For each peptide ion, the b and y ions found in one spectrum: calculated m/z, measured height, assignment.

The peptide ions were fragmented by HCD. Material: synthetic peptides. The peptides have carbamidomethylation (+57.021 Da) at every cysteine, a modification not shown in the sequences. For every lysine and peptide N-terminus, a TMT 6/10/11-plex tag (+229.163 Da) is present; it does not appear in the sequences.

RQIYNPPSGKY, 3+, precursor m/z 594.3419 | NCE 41
780.445, 100 (y5); 683.393, 66 (y4); 452.764, 57 (b5++); 904.520, 57 (b5); 877.498, 46 (y6); 596.361, 32 (y3); 439.253, 25 (y6++); 790.477, 20 (b4); 390.726, 19 (y5++); 501.290, 19 (b6++);
257.669, 18 (b2++); 386.271, 18 (b1); 395.742, 17 (b4++); 627.414, 12 (b3); 314.211, 10 (b3++); 539.339, 10 (y2); 514.330, 7 (b2); 193.639, 5 (b1++); 182.081, 2 (y1); 549.817, 2 (b7++);
991.541, 2 (y7); 1242.679, 2 (b9); 593.333, 1 (b8++); 621.843, 1 (b9++)

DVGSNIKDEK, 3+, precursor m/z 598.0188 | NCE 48
345.197, 100 (b1); 505.318, 43 (y2); 702.362, 37 (b5); 376.276, 36 (y1); 620.345, 23 (y3); 444.266, 21 (b2); 588.319, 16 (b4); 501.287, 14 (b3); 815.446, 10 (b6); 644.369, 6 (b8++);
489.305, 3 (y4++); 545.847, 3 (y5++); 586.856, 2 (b7++); 674.895, 2 (y8++); 724.430, 2 (y9++); 1291.762, 2 (y7)

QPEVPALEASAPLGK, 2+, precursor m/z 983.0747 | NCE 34
358.229, 100 (b1); 643.434, 55 (y4); 584.324, 36 (b3); 683.393, 34 (b4); 433.297, 18 (y2); 1282.757, 13 (y11); 376.276, 11 (y1); 714.471, 10 (y5); 801.503, 8 (y6); 872.540, 8 (y7);
1001.583, 5 (y8); 851.482, 3 (b6); 455.282, 2 (b2); 546.381, 2 (y3); 641.882, 2 (y11++); 804.464, 2 (y14++); 964.567, 2 (b7); 1093.609, 2 (b8); 1114.667, 2 (y9); 1322.715, 2 (b11);
1607.921, 2 (y14); 1164.646, 1 (b9); 1185.704, 1 (y10); 1251.678, 1 (b10); 1381.825, 1 (y12)

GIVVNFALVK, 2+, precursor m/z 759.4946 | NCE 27
376.276, 100 (y1); 499.344, 63 (b3); 400.276, 62 (b2); 598.413, 57 (b4); 475.344, 41 (y2); 920.577, 37 (y6); 659.465, 33 (y4); 1142.714, 30 (b9); 588.428, 29 (y3); 1019.645, 29 (y7);
806.534, 27 (y5); 712.456, 26 (b5); 859.524, 24 (b6); 930.561, 24 (b7); 1118.714, 22 (y8); 1043.645, 19 (b8); 287.192, 14 (b1)

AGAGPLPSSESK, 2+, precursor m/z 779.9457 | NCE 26
863.467, 100 (y6); 696.424, 83 (b6); 429.266, 59 (b3); 486.287, 48 (b4); 463.308, 47 (y2); 301.207, 40 (b1); 1130.625, 33 (y9); 1073.604, 25 (y8); 1258.684, 22 (y11); 376.276, 20 (y1);
358.229, 19 (b2); 1096.584, 19 (b10); 1201.663, 13 (y10); 679.382, 12 (y4); 629.846, 11 (y11++); 432.237, 8 (y6++); 1183.616, 7 (b11); 583.340, 6 (b5); 592.350, 6 (y3); 766.414, 6 (y5);
880.509, 6 (b8); 565.816, 5 (y9++); 967.541, 3 (b9); 976.551, 3 (y7); 537.306, 2 (y8++); 601.335, 2 (y10++)

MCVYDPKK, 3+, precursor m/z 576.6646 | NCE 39
415.797, 100 (y3++); 898.400, 28 (b5); 376.276, 10 (y1); 521.241, 7 (b2); 620.310, 6 (b3); 361.211, 5 (b1); 830.586, 4 (y3); 684.391, 3 (y7++); 783.373, 3 (b4); 554.842, 1 (y5++);
604.376, 1 (y6++)

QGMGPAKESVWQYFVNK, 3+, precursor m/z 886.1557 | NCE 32
879.474, 100 (b12++); 722.405, 83 (b10++); 815.445, 64 (b11++); 490.319, 62 (y2); 672.871, 57 (b9++); 736.456, 55 (y4); 899.519, 55 (y5); 376.276, 45 (y1); 589.387, 44 (y3); 961.006, 42 (b13++);
629.355, 40 (b8++); 1027.577, 37 (y6); 358.229, 32 (b1); 1213.657, 25 (y7); 546.291, 23 (b3); 1034.540, 21 (b14++); 1150.119, 21 (y16++); 564.834, 18 (b7++); 1056.088, 15 (y14++); 603.312, 12 (b4);
1084.074, 12 (b15++); 415.250, 10 (b2); 1141.096, 7 (b16++); 771.402, 5 (b6); 943.532, 5 (y11++); 1399.757, 4 (y9); 1443.803, 4 (b10)

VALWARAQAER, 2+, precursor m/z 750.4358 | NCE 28
175.119, 100 (y1); 1325.753, 57 (b10); 400.276, 53 (b2); 329.239, 51 (b1); 513.360, 47 (b3); 663.380, 32 (b10++); 699.439, 23 (b4); 574.294, 18 (y5); 770.476, 16 (b5); 1171.633, 15 (y10);
563.340, 7 (b8++); 926.577, 6 (b6); 987.512, 6 (y8); 1196.710, 6 (b9); 375.199, 5 (y3); 463.792, 4 (b6++); 503.257, 4 (y4); 598.859, 4 (b9++); 1100.596, 4 (y9); 1125.673, 4 (b8);
304.162, 3 (y2)